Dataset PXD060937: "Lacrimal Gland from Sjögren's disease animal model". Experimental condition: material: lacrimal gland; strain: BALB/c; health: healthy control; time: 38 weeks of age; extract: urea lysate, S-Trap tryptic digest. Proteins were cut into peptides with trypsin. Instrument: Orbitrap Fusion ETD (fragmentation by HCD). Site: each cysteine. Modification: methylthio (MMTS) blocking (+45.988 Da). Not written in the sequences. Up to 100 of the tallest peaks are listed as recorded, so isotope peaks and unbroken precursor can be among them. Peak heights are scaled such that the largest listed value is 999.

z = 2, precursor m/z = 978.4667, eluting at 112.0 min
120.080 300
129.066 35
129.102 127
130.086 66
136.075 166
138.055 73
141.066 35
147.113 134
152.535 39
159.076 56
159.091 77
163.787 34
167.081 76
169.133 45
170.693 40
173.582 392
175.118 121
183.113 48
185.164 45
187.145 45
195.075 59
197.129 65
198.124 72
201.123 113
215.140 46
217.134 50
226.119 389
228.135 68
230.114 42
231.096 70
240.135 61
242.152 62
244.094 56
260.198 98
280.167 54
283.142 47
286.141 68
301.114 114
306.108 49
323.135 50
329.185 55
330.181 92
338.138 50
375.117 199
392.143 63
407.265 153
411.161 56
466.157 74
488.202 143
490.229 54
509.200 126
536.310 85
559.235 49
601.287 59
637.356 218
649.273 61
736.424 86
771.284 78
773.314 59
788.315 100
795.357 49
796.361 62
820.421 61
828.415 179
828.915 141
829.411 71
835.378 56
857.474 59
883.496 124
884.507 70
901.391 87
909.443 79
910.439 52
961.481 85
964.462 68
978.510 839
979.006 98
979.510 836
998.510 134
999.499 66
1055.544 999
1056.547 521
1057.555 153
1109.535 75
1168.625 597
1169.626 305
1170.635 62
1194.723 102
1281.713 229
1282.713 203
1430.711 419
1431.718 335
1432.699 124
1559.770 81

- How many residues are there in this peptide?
  Number of residues: 17.

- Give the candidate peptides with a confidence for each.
  ADNPQCLLGDFVTEFLK 99%

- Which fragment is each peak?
  y9	1055.544
y10	1168.625
y9 M+1	1056.547
y12	1430.711
internal-PQ	226.119
y12 M+1	1431.718
y10 M+1	1169.626
F immonium	120.080
y11	1281.713
y5	637.356
y11 M+1	1282.713
internal-PQC	375.117
y14^2	828.415
y3	407.265
y9 M+2	1057.555
internal-PQCL	488.202
y14^2 M+1	828.915
y1	147.113
y8	998.510
y1-H2O	129.102
b5-NH3	509.200
y7	883.496
b3	301.114
internal-VT	201.123
b7	788.315
y2	260.198
b8	901.391
y6	736.424
y4	536.310
b7-NH3	771.284
internal-PQ-CO	198.124
y14^2 M+2	829.411
internal-TE	231.096
y7 M+1	884.507
internal-LGD	286.141
y1-NH3	130.086
y10 M+2	1170.635
internal-PQCLL	601.287
a2	159.076
internal-VT-H2O	183.113

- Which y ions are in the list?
  y1, y2, y3, y4, y5, y6, y7, y8, y9, y10, y11, y12 and y14.

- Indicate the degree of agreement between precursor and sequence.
  The computed m/z is 978.4657; the error is therefore +1.0 ppm.

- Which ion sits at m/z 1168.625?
  The annotation at m/z 1168.625 is y10, which stands for the last 10 residues (LGDFVTEFLK), charge 1+.

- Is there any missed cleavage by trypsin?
  Missed sites: 0.